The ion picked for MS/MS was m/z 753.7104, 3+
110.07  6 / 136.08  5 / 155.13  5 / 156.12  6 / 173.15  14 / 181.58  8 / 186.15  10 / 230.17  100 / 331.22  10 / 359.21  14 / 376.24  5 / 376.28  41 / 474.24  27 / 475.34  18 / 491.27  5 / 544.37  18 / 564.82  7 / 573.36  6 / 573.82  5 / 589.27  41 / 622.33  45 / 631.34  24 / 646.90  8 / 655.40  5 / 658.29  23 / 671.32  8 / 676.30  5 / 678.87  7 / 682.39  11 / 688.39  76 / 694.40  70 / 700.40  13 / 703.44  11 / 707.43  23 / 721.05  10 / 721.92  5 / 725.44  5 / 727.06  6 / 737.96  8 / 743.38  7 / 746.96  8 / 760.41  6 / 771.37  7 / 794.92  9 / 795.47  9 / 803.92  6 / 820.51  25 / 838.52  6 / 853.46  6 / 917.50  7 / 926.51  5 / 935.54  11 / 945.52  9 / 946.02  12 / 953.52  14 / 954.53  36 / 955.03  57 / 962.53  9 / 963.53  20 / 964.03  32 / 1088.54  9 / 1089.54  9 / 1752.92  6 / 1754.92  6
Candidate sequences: {"[TMT6plex]-EDDS[Phospho]IK[TMT6plex]DIYS[Phospho]VK[TMT6plex]": "almost certain"}
Backbone bonds with an ion: 6 of 11 | Observed mass: 2258.109 Da | Stretches of unproven order: S4-D7, I8-S10
Matched peaks:
* 136.08 = Y immonium
* 230.17 = intact tag
* 331.22 = a1
* 359.21 = b1
* 376.28 = y1
* 474.24 = b2
* 475.34 = y2
* 544.37 = y3-H3PO4
* 564.82 = b6-H3PO4++
* 589.27 = b3
* 622.33 = b7-H3PO4++
* 646.90 = y7-H3PO4++
* 658.29 = b4-H3PO4
* 671.32 = b7++
* 678.87 = b8-H3PO4++
* 703.44 = y8-H3PO4++
* 707.43 = y4-H3PO4
* 721.05 = precursor-H3PO4+++
* 760.41 = b9-H3PO4++
* 771.37 = b5-H3PO4
* 820.51 = y5-H3PO4
* 935.54 = y6-H3PO4

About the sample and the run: The analysed material came from Plasmodium falciparum 3D7. Experimental condition: strain: 3D7 DiCre PP7-HA:loxP; material: schizonts (saponin-lysed parasite pellet); medium: RPMI 1640 with Albumax II in human erythrocytes; extract: SMOAC phosphopeptide enrichment, basic reversed-phase fractionation; tmt channels: vehicle (DMSO) vs rapamycin-induced PP7 disruption, 5 each; fraction: fraction 4. Proteolysis was carried out with trypsin. The measurements used Orbitrap Eclipse as the mass spectrometer and HCD for fragmentation.